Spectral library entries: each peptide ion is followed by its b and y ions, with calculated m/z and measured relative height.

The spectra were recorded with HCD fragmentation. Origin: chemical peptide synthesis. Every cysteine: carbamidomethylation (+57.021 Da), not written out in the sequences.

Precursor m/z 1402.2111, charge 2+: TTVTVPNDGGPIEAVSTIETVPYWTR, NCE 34
175.119|69 <y1>,
203.103|47 <b2>,
276.167|21 <y2>,
302.171|26 <b3>,
403.219|25 <b4>,
722.362|100 <y5>,
1352.669|24 <b14>,
1352.684|24 <y11>

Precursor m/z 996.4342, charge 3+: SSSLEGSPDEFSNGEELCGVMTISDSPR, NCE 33
175.119|21 <y1>,
272.172|20 <y2>,
359.204|52 <y3>,
474.231|12 <y4>,
504.230|11 <b5>,
561.251|30 <b6>,
561.263|30 <y5>,
674.347|25 <y6>,
775.394|61 <y7>,
906.435|100 <y8>,
1062.525|62 <y10>,
1222.555|69 <y11>

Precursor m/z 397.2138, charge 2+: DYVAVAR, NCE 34
175.119|38 <y1>,
246.156|9 <y2>,
279.098|27 <b2>,
345.224|22 <y3>,
378.166|2 <b3>,
416.262|100 <y4>,
515.330|86 <y5>,
678.393|1 <y6>

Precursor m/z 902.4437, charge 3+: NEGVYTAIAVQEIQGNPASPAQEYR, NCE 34
175.119|43 <y1>,
244.093|39 <b2>,
301.114|33 <b3>,
338.182|19 <y2>,
400.183|14 <b4>,
467.225|7 <y3>,
509.751|11 <y9 2+>,
666.321|8 <y5>,
763.373|65 <y6>,
848.415|14 <b8>,
850.405|42 <y7>,
919.452|11 <b9>,
921.442|11 <y8>,
1018.495|100 <y9>,
1132.538|10 <y10>,
1189.560|44 <y11>,
1275.622|6 <b12>,
1317.618|17 <y12>

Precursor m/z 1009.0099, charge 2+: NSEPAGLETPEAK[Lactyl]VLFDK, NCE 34
147.113|15 <y1>,
202.082|49 <b2>,
262.140|29 <y2>,
331.125|34 <b3>,
409.208|32 <y3>,
428.178|3 <b4>,
499.215|2 <b5>,
522.292|40 <y4>,
556.236|3 <b6>,
559.808|5 <y9 2+>,
621.361|28 <y5>,
669.320|6 <b7>,
798.363|2 <b8>,
821.477|16 <y6>,
843.951|9 <y15 2+>,
892.514|16 <y7>,
899.411|2 <b9>,
1021.556|5 <y8>,
1118.609|100 <y9>,
1219.657|52 <y10>,
1348.699|41 <y11>,
1461.784|9 <y12>,
1518.805|21 <y13>,
1589.842|12 <y14>,
1686.895|20 <y15>

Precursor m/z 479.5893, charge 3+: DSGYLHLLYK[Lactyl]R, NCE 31
175.119|40 <y1>,
188.121|1 <y2 2+>,
203.066|39 <b2>,
260.088|5 <b3>,
269.653|2 <y3 2+>,
375.235|17 <y2>,
423.151|1 <b4>,
451.266|99 <y6 2+>,
507.808|46 <y7 2+>,
538.298|65 <y3>,
589.340|26 <y8 2+>,
617.851|89 <y9 2+>,
651.382|90 <y4>,
661.367|23 <y10 2+>,
673.294|2 <b6>,
764.466|100 <y5>,
786.378|1 <b7>,
901.525|40 <y6>,
1014.609|8 <y7>

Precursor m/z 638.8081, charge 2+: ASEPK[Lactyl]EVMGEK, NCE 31
147.113|32 <y1>,
159.076|15 <b2>,
276.155|4 <y2>,
282.147|1 <y5 2+>,
288.119|2 <b3>,
333.177|17 <y3>,
446.726|3 <y7 2+>,
464.217|14 <y4>,
495.252|100 <y8 2+>,
559.774|1 <y9 2+>,
563.286|10 <y5>,
565.755|1 <b10 2+>,
585.288|2 <b5>,
603.290|2 <y10 2+>,
692.328|14 <y6>,
892.444|12 <y7>,
989.497|51 <y8>,
1118.540|2 <y9>

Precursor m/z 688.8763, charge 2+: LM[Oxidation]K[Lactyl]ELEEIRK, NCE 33
147.113|43 <y1>,
261.127|22 <b2>,
303.214|13 <y2>,
416.298|19 <y3>,
461.243|16 <b3>,
545.341|15 <y4>,
558.817|23 <y8 2+>,
590.285|9 <b4>,
615.824|2 <b9 2+>,
632.334|23 <y9 2+>,
674.383|27 <y5>,
787.467|43 <y6>,
916.510|58 <y7>,
961.455|8 <b7>,
1116.626|100 <y8>

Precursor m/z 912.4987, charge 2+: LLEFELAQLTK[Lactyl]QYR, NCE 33
175.119|46 <y1>,
227.175|42 <b2>,
338.182|13 <y2>,
356.218|18 <b3>,
466.241|20 <y3>,
503.286|8 <b4>,
632.329|13 <b5>,
666.357|20 <y4>,
767.405|46 <y5>,
799.415|2 <y12 2+>,
880.489|40 <y6>,
1008.547|60 <y7>,
1079.584|100 <y8>,
1192.668|54 <y9>,
1321.711|33 <y10>,
1468.779|26 <y11>,
1597.822|12 <y12>

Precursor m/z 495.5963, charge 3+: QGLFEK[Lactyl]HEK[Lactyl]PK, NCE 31
147.113|29 <y1>,
244.166|63 <y2>,
287.166|1 <y4 2+>,
355.695|26 <y5 2+>,
444.282|23 <y3>,
455.753|41 <y6 2+>,
520.275|31 <y7 2+>,
573.324|30 <y4>,
575.282|3 <b5>,
593.809|100 <y8 2+>,
650.351|19 <y9 2+>,
678.862|11 <y10 2+>,
710.383|43 <y5>,
775.398|4 <b6>,
910.499|10 <y6>,
1039.542|5 <y7>,
1041.500|5 <b8>,
1186.610|1 <y8>